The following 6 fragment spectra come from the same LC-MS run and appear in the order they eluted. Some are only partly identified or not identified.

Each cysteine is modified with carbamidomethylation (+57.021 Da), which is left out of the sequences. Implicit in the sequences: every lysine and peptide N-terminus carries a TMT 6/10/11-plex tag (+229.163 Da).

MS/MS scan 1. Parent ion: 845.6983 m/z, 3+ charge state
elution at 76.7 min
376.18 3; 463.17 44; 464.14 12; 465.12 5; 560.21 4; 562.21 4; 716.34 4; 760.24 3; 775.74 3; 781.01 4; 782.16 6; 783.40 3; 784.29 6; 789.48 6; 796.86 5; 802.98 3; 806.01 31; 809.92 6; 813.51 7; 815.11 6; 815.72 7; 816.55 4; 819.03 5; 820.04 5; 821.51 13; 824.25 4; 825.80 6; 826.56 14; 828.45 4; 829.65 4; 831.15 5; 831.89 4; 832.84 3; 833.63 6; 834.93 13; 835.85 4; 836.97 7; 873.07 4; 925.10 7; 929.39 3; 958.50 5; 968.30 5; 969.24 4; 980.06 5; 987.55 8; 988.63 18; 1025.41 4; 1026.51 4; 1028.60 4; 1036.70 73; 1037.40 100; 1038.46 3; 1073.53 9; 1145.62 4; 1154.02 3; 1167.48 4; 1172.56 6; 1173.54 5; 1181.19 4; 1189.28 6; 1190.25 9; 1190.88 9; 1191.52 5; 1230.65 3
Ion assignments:
463.17,y4
464.14,y4 M+1
562.21,b3
782.16,b5
834.93,y7
835.85,y7 M+1
958.50,y15++
968.30,b6
1025.41,b7
1026.51,b7 M+1
1036.70,b15++
1037.40,y17++
1172.56,b8
1173.54,b8 M+1
Proposed peptides:
1. CATGYWGFPNCRPCDCGAR at M+1, 0.80
2. CATGYWGFPN(+0.98)CRPCDCGAR, 0.05
A deamidated peptide is hard to tell from a heavier isotope of the unmodified one.
Protein: Laminin subunit alpha-5 (LAMA5, O15230)

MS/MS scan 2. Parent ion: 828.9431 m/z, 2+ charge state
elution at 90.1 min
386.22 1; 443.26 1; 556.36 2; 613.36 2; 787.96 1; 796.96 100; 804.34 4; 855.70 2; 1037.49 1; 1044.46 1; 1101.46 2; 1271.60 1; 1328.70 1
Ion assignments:
386.22,b2
556.36,b4
613.36,b5
1044.46,y10
1101.46,y11
1271.60,y13
1328.70,b12
Proposed peptides:
1. GVGLGP(+15.99)GPM(+15.99)GLMGPR, 0.15
2. GVGLGP(+15.99)GPMGLM(+15.99)GPR, 0.10
3. GVGLGP(+15.99)GP(+15.99)MGLMGPR, 0.05
The site of the modification is ambiguous.

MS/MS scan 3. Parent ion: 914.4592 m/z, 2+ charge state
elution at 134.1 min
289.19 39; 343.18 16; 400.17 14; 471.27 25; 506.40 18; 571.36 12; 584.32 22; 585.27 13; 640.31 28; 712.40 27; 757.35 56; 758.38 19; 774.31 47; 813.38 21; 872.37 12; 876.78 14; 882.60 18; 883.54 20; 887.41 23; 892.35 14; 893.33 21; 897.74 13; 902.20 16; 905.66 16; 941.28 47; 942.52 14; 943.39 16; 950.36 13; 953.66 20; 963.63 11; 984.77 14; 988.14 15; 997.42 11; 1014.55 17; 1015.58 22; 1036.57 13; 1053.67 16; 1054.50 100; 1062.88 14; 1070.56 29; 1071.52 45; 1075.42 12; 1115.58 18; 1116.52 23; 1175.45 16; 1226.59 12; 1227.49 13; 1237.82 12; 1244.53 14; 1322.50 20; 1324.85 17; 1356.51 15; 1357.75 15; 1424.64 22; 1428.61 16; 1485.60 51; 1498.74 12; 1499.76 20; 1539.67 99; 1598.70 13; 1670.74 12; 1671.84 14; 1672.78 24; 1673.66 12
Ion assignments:
289.19,y3
343.18,b1
506.40,b2
774.31,y7
813.38,b4
887.41,y8
905.66,p-H2O++
941.28,b5
997.42,y9-H2O
1015.58,y9
1036.57,b6-H2O
1054.50,b6
1175.45,y10
1322.50,y11
1424.64,b9
1485.60,y12
1539.67,b10
Proposed peptides:
1. IYFCQIPCLN(+0.98)GGR, 0.99
Mods: deamidation on N10; Formula: C78[13C]4H127N20[15N]O22S2; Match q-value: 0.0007; Protein: Latent-transforming growth factor beta-binding protein 2 (LTBP2, Q14767)

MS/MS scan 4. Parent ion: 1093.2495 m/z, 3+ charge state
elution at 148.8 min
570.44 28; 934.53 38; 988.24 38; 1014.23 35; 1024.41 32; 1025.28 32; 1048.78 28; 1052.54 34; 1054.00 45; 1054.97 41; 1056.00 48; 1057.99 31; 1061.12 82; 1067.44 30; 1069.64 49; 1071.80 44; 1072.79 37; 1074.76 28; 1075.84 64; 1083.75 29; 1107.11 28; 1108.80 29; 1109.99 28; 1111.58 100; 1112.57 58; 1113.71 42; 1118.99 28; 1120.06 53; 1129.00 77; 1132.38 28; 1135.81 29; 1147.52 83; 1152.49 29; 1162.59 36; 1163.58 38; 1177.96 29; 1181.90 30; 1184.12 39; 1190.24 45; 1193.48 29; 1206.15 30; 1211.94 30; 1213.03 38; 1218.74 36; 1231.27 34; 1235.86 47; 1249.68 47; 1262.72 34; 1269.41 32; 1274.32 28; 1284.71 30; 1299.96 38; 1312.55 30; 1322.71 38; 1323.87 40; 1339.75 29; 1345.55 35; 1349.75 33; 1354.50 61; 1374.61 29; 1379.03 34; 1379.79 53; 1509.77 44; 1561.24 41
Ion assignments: no ion series assigned
Proposed peptides: unknown

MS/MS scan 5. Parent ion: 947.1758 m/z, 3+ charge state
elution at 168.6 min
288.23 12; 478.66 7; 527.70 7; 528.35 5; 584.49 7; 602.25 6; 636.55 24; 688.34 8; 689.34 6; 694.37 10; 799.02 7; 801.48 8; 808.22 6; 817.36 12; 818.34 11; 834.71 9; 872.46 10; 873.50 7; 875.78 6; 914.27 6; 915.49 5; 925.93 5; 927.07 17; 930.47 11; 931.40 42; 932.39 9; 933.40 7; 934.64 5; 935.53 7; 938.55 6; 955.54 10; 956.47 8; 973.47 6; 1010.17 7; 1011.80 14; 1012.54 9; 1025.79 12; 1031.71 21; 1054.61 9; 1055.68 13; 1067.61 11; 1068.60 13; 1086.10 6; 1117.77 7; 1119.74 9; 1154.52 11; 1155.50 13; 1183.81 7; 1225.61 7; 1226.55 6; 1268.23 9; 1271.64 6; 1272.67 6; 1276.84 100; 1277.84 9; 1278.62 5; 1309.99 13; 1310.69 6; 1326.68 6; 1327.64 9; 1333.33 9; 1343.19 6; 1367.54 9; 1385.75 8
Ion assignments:
288.23,y2
602.25,y5
688.34,b4
799.02,b13-H2O++
801.48,b5
817.36,y7
834.71,b14-H2O++
872.46,b6
930.47,y8
955.54,b7-H2O or b16++
973.47,b7
1012.54,b17++
1054.61,b8-H2O
1055.68,b18++
1067.61,y9
1119.74,b19++
1154.52,y10
1225.61,y11
1226.55,y11 M+1
1272.67,b10
1276.84,b22++
1326.68,y12
1333.33,b23++
1385.75,b11
Proposed peptides:
1. EETVLATVQ(+0.98)ALQTASHLSQQADLR, 0.60
2. EETVLATVQALQ(+0.98)TASHLSQQADLR, 0.15
3. EETVLATVQALQTASHLSQ(+0.98)QADLR, 0.10
The site of the modification is ambiguous.
Protein: Dolichyl-diphosphooligosaccharide--protein glycosyltransferase subunit 2 (RPN2, P04844)

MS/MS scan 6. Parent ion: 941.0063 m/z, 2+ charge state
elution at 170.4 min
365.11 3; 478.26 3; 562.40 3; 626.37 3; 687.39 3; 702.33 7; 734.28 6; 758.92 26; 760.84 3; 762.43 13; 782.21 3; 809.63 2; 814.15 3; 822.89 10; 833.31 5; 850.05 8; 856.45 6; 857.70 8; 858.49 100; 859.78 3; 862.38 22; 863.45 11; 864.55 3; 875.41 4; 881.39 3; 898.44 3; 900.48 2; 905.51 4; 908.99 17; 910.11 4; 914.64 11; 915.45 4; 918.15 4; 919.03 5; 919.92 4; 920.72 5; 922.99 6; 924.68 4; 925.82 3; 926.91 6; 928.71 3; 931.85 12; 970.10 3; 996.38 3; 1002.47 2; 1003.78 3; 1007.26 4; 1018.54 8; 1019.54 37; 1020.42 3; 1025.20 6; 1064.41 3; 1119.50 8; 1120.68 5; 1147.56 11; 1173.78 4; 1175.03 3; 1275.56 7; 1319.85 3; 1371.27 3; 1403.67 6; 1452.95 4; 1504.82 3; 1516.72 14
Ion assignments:
365.11,y3
478.26,y4
562.40,b3
734.28,y6
762.43,b5
862.38,y7
863.45,b6
864.55,b6 M+1
931.85,p-H2O++
1002.47,b8-NH3
1018.54,y9
1019.54,b8
1020.42,b8 M+1
1119.50,y10
1120.68,y10 M+1
1147.56,b9
1275.56,b10
1403.67,b11
1504.82,y14
1516.72,b12
Proposed peptides:
1. FANSLTGVQQQLQAF, 0.99
Mods: only the fixed ones; Formula: C82[13C]4H134N21[15N]O25; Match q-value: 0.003; Protein: Spectrin beta chain, erythrocytic (SPTB, P11277)

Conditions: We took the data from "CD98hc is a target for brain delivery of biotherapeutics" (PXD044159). In terms of species, the sample is from Homo sapiens. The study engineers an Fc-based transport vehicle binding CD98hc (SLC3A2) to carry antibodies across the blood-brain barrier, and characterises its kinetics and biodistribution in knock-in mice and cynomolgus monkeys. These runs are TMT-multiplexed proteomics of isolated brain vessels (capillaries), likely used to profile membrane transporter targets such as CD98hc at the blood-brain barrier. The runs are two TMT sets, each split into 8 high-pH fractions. Brain capillaries lysed in DDM buffer, sonicated, reduced/alkylated, TCA-precipitated, LysC/trypsin digested, TMT 10-plex labelled, pooled, high-pH reversed-phase fractionated into 8 fractions; LC-MS2/MS3 on Orbitrap Fusion. Proteins were cut into peptides with trypsin. Recorded with CID fragmentation (instrument: Orbitrap Fusion). Fragments were measured at unit resolution, so match them within 0.5 m/z.